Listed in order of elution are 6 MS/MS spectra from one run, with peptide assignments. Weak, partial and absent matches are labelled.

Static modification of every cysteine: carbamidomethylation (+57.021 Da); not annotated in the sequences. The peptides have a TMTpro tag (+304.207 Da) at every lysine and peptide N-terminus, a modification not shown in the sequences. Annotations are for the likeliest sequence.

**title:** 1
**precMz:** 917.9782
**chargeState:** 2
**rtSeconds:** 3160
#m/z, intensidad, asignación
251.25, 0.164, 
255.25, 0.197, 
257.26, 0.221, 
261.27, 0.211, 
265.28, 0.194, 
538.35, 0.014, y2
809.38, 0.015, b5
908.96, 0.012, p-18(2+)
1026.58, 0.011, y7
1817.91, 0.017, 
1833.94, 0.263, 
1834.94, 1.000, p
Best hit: ACASDSQSSVSK, probability 0.60

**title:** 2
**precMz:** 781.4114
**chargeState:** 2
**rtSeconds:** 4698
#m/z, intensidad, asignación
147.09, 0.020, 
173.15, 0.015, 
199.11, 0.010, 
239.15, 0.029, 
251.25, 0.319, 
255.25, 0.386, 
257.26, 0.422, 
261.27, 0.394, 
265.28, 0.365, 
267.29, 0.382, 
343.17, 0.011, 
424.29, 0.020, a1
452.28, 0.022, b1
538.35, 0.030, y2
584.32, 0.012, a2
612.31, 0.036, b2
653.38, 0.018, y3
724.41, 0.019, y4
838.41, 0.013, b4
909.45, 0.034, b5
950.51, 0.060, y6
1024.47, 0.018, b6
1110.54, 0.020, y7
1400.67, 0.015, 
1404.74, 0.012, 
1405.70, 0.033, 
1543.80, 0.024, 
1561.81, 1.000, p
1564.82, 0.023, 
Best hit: FCPEADSK, probability 0.90

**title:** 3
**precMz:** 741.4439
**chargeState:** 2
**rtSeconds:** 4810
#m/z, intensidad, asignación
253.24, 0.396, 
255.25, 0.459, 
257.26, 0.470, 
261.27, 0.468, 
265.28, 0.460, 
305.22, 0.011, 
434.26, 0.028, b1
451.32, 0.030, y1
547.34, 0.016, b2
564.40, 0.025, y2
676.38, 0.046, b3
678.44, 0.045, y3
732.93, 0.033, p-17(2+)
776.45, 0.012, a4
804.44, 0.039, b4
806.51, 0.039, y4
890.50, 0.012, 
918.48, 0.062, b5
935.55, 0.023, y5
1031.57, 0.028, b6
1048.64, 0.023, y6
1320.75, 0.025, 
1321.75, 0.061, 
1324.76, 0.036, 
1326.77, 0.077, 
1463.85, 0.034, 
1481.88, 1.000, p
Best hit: ELEQNIK, probability 0.90

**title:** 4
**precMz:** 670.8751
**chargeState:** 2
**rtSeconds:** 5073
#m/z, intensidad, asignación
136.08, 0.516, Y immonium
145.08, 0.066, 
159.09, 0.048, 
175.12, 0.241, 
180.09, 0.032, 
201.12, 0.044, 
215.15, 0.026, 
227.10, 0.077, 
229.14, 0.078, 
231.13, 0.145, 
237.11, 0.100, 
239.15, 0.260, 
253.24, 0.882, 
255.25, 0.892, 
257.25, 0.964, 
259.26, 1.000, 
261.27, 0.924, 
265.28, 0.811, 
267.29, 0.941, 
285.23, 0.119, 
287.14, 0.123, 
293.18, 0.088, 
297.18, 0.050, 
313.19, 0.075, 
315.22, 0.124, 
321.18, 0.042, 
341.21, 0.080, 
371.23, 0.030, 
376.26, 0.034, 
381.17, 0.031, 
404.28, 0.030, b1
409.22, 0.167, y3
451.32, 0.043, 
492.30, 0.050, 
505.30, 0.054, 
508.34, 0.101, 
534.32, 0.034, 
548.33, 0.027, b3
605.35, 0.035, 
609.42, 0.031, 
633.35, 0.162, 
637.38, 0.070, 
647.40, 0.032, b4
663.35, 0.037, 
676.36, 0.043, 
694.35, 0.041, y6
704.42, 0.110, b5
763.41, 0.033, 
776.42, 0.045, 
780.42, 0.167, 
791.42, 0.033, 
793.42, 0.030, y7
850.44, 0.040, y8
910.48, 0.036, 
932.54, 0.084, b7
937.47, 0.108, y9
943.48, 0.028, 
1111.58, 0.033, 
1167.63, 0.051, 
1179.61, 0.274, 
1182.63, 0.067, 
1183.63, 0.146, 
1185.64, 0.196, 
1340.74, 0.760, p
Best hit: VSGVGIDYAR, probability 0.90

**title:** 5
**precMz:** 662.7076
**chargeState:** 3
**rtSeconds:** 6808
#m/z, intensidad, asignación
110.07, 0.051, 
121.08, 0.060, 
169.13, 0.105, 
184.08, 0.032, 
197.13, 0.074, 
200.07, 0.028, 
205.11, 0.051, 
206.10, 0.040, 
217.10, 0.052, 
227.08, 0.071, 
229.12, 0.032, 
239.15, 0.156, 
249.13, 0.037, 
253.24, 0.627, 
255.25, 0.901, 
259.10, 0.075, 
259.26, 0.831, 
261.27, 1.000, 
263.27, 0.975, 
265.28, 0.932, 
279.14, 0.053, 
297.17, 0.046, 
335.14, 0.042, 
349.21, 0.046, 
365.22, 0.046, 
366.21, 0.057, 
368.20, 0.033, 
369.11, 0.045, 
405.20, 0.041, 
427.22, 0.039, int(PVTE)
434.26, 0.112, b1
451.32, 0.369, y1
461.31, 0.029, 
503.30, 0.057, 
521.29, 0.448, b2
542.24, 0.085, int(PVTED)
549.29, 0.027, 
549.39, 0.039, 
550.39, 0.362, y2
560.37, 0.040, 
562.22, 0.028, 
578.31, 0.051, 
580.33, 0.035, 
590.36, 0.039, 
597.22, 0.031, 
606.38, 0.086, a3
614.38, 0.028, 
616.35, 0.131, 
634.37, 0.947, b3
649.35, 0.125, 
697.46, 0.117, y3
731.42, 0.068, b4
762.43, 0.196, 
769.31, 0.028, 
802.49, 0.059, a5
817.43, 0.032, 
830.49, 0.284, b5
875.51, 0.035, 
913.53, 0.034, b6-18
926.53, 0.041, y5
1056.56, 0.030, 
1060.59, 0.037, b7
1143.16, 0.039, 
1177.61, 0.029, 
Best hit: ESLPVTEDNFVK, probability 0.99

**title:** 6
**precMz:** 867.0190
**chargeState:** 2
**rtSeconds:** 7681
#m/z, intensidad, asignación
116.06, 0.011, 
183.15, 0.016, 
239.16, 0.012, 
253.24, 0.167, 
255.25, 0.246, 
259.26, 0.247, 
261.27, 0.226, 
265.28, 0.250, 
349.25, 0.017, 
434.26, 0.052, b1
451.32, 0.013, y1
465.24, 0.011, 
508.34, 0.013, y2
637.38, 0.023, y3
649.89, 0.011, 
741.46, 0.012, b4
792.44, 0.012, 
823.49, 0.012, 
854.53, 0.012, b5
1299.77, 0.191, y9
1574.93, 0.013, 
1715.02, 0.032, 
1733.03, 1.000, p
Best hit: EPPLLELEGK, probability 0.90

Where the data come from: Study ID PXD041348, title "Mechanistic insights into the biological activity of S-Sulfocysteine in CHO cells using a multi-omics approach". The biological material was derived from Cricetulus griseus. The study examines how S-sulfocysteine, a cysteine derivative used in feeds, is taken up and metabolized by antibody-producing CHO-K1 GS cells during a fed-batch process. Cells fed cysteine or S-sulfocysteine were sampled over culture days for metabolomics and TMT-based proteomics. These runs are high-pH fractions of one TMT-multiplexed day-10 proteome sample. Experimental condition: run type: fraction series; strain: CHO-K1 GS; material: cells; extract: tryptic peptides, high pH reversed-phase fraction; fraction: fraction 2. enzyme=trypsin. The mass spectrometer used for acquisition was timsTOF Pro.